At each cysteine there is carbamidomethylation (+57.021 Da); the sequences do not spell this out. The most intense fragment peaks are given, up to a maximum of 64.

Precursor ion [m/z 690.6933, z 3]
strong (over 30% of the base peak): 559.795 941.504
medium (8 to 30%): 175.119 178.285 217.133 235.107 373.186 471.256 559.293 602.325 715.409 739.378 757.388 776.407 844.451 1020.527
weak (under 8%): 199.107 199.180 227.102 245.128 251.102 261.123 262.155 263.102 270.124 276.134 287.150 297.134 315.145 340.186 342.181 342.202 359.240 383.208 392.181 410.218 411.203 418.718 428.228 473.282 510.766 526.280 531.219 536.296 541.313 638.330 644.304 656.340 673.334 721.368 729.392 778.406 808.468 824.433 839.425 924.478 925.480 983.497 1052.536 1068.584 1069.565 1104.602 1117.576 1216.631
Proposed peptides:
- QWIIDTPFQPELENAIR, very high, 99%
Mods: none
Theoretical neutral mass: 2069.0582 Da
Cleavages seen: 14 of 16
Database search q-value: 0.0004
Protein's organism: Escherichia coli
Neutral mass: 2069.058 Da
Ions assigned:
* 941.504 = y8
* 471.256 = y8^2
* 715.409 = y6
* 757.388 = b6
* 844.451 = y7
* 739.378 = b6-18
* 373.186 = internal PFQ
* 175.119 = y1
* 602.325 = y5
* 217.133 = internal PF-28
* 428.228 = b3
* 473.282 = y4
* 1052.536 = y9-17
* 526.280 = y9-18^2
* 315.145 = b2
* 1069.565 = y9
* 411.203 = b3-17
* 245.128 = internal PF
* 227.102 = internal PE
* 638.330 = b5-18
* 199.107 = internal TP
* 925.480 = y8-17 M+1
* 541.313 = b4
* 924.478 = y8-17
* 287.150 = a2
* 410.218 = b3-18
* 656.340 = b5
* 1216.631 = y10
* 340.186 = internal PEL
* 983.497 = b8-18
* 729.392 = a6
* 359.240 = y3
* 276.134 = internal FQ
* 297.134 = b2-18
* 342.202 = internal IID

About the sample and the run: Source organism: Escherichia coli. Peptides were generated by digestion with trypsin. The mass spectrometer was Orbitrap Fusion Lumos.